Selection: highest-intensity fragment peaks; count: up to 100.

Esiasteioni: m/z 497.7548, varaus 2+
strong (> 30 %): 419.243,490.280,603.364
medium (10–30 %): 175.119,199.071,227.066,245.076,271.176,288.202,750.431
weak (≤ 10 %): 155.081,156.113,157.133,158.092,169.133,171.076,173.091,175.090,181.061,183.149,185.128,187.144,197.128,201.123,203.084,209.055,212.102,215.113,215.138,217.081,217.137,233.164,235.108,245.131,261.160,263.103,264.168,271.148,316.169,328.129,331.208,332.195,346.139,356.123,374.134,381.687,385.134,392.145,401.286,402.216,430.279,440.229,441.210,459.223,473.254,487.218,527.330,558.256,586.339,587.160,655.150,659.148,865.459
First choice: EDFLAMLR [0.99]
Mods: none
Elemental formula: C44H71N11O13S
Calculated monoisotopic mass: 993.4954 Da
Error: -0.3 ppm
Bond coverage: 7 of 7
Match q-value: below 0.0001
From protein: Antibiotic biosynthesis monooxygenase domain protein (SPO0462, Q5LW80)
Protein positions: 69-76
Precursor neutral mass: 993.495 Da
Order not fixed by the main ion series: none
What each peak is: 157.133 internal LA-CO, 158.092 y1-NH3, 175.090 internal AM-CO, 175.119 y1, 185.128 internal LA, 203.084 internal AM, 217.081 a2, 217.137 internal ML-CO, 227.066 b2-H2O, 233.164 internal FL-CO, 235.108 internal DF-CO, 245.076 b2, 245.131 internal ML, 261.160 internal FL, 263.103 internal DF, 271.176 y2-NH3, 288.202 y2, 316.169 internal LAM, 332.195 internal FLA, 374.134 b3-H2O, 392.145 b3, 402.216 y3-NH3, 419.243 y3, 473.254 y4-NH3, 487.218 b4-H2O, 490.280 y4, 558.256 b5-H2O, 586.339 y5-NH3, 603.364 y5, 750.431 y6, 865.459 y7

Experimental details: Species listed for the study: Alteromonas macleodii and Ruegeria pomeroyi DSS-3. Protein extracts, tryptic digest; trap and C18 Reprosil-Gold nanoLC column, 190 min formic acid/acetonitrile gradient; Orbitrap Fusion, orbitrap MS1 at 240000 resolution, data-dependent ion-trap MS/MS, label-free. Conditions of this sample: strain: DSS-3; material: cells; medium: acetate. Protease used: trypsin. What were the spectra measured on? Orbitrap Fusion.